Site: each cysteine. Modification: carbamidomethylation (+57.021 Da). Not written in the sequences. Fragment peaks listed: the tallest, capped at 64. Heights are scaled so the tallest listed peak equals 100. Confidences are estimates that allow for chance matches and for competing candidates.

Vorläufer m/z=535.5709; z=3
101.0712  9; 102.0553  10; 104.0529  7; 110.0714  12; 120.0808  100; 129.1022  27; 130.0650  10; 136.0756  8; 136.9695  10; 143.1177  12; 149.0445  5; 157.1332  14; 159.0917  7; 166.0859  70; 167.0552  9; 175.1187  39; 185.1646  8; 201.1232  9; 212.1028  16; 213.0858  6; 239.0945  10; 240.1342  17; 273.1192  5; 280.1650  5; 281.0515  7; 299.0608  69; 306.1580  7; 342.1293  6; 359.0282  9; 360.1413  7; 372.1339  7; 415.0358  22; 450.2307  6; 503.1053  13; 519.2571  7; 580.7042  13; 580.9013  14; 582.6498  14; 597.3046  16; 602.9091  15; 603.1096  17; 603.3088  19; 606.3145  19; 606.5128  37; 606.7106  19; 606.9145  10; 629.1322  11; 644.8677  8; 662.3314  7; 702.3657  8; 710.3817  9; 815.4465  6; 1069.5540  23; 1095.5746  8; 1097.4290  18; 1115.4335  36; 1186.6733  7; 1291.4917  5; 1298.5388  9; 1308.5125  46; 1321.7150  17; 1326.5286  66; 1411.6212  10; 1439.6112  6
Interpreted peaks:
166.0859 y1
1115.4335 b8
1326.5286 b10
1439.6112 b11
240.1342 b2-H2O
1097.4290 b8-H2O
1308.5125 b10-H2O
102.0553 a1
1298.5388 a10
1411.6212 a11
372.1339 CPN internal
101.0712 imm. Q
104.0529 imm. M
110.0714 imm. H
120.0808 imm. F
159.0917 imm. W
Proposed sequence: EKQDWHMCPNIF (prob. 0.90)
Mods: only the fixed ones
Chemical formula: C71H101N19O20S2
Monoisotopic mass: 1603.6912 Da
Explained intensity: 40%
Bonds covered: 3 of 11
Protein: Oxysterol-binding protein 2 (OSBP2, Q969R2)
Taxon: Homo sapiens
Residues whose order the peaks leave open: E1-C8, P9-N10

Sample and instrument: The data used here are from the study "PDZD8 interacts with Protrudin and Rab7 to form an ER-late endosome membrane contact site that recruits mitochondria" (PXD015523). Species of origin: Homo sapiens. DSP-crosslinked HCT116 lysates; antibody pull-down on protein G magnetic beads, on-column trypsin digestion, C18 StageTips; 50 cm PepMap column, 140 min gradient, Q Exactive Plus, data-dependent top-10 HCD; MaxQuant/Andromeda peak lists. Conditions of this sample: strain: HCT116; material: cells; treatment: DSP crosslinking; extract: immunoprecipitation, on-bead tryptic digest. Proteins were digested with trypsin. The peptides were measured on Q Exactive Plus. Multiply charged fragments may be listed at their singly charged m/z, since the data were charge-deconvoluted.